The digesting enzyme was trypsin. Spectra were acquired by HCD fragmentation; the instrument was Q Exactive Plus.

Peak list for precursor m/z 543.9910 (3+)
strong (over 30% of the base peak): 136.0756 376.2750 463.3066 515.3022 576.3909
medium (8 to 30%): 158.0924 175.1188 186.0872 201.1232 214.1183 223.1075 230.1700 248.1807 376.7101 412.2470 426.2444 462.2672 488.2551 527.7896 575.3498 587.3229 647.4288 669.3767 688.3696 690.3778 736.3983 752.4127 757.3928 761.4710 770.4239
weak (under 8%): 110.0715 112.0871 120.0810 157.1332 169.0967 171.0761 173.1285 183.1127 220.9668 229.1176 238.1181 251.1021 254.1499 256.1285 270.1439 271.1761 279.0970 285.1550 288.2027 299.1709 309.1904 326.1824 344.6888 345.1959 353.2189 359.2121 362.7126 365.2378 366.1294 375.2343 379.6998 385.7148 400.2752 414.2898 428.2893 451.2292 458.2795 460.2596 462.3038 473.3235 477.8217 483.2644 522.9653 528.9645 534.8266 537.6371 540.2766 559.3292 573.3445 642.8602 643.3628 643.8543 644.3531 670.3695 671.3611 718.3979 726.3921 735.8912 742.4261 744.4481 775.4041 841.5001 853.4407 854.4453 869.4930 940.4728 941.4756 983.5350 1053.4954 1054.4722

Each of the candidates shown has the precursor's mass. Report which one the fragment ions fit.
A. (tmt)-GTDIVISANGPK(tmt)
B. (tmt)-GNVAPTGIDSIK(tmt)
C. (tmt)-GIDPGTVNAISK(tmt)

Choose C, (tmt)-GIDPGTVNAISK(tmt).

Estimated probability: 0.99
Peak assignments:
- 230.1700: cleaved tag
- 238.1181: int PGT-H2O
- 256.1285: int PGT
- 285.1550: int VNA
- 299.1709: int NAI
- 376.2750: y1
- 400.2752: b2
- 463.3066: y2
- 515.3022: b3
- 540.2766: int PGTVNA
- 576.3909: y3
- 647.4288: y4
- 669.3767: b5
- 742.4261: a6
- 744.4481: y5-NH3
- 752.4127: b6-H2O
- 761.4710: y5
- 770.4239: b6
- 841.5001: a7
- 869.4930: b7
- 983.5350: b8